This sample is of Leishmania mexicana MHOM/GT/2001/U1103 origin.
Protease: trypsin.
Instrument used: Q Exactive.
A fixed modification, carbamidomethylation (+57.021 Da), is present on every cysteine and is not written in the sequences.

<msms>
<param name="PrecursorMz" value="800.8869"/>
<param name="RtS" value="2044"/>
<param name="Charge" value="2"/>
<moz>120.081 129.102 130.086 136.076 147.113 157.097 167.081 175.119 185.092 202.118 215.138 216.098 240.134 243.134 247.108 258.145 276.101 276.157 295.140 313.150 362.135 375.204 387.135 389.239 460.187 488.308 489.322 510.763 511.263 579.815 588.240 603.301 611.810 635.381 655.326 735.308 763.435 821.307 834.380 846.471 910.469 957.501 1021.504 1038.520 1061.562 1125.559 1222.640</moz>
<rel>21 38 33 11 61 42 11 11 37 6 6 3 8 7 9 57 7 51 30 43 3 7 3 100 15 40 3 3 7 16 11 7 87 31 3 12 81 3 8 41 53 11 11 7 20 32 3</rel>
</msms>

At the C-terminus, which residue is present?
Lysine, written K.

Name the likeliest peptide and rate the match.
QYSPSQM[Oxidation]GAFVLEK
Match probability: 0.99

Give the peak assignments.
389.239: y3, 611.810: y11^2+, 763.435: y7, 147.113: y1, 258.145: y2-H2O, 910.469: y8, 276.157: y2, 313.150: int PSQ, 157.097: int SP-CO, 846.471: y8-CH4SO, 488.308: y4, 129.102: y1-H2O, 185.092: int SP, 130.086: y1-NH3, 1125.559: y10, 635.381: y5, 295.140: int PSQ-H2O, 120.081: immonium F, 1061.562: y10-CH4SO, 579.815: y11-CH4SO^2+, 460.187: int PSQM[Oxidation], 588.240: int PSQM[Oxidation]GA, 136.076: immonium Y, 1021.504: y9-NH3, 167.081: int SP-H2O, 375.204: int GAFV, 243.134: int LE, 603.301: y11-NH3^2+, 276.101: int QM[Oxidation], 1038.520: y9, 215.138: int LE-CO, 362.135: b3-NH3, 821.307: b7-NH3, 216.098: int SQ, 510.763: y9-H2O^2+, 655.326: y12^2+

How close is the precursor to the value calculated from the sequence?
Calculated m/z 800.8874 implies an error of -0.7 ppm.

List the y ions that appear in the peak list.
y1, y2, y3, y4, y5, y7, y8, y9, y10, y11 and y12.